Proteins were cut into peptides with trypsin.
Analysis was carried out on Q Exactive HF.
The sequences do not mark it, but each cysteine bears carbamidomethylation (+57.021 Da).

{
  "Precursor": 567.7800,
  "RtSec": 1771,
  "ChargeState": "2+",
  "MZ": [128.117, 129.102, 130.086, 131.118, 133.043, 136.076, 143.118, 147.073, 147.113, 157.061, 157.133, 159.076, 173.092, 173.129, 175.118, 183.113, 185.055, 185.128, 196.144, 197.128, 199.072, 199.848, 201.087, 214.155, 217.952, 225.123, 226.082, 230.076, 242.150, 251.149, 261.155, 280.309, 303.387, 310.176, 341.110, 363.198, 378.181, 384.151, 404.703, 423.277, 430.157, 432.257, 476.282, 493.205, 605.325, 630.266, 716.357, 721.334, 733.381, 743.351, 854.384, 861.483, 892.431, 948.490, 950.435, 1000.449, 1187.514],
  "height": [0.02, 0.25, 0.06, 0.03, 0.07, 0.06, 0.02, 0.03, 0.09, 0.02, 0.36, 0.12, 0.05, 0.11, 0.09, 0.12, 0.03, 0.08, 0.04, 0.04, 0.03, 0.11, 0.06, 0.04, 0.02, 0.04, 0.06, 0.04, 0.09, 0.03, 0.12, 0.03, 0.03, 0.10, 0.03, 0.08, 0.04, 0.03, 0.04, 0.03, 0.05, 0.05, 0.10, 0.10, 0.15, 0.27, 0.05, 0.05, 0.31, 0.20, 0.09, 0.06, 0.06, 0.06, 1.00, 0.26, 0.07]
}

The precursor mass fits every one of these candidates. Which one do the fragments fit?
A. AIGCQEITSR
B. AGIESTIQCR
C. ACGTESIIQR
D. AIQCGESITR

The answer is A.

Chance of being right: 0.99
Ions assigned: 175.118 y1, 363.198 y3, 476.282 y4, 605.325 y5, 733.381 y6, 950.435 y8, 185.128 b2, 242.150 b3, 716.357 y6-NH3, 157.133 a2, 214.155 a3, 133.043 imm(C(cam))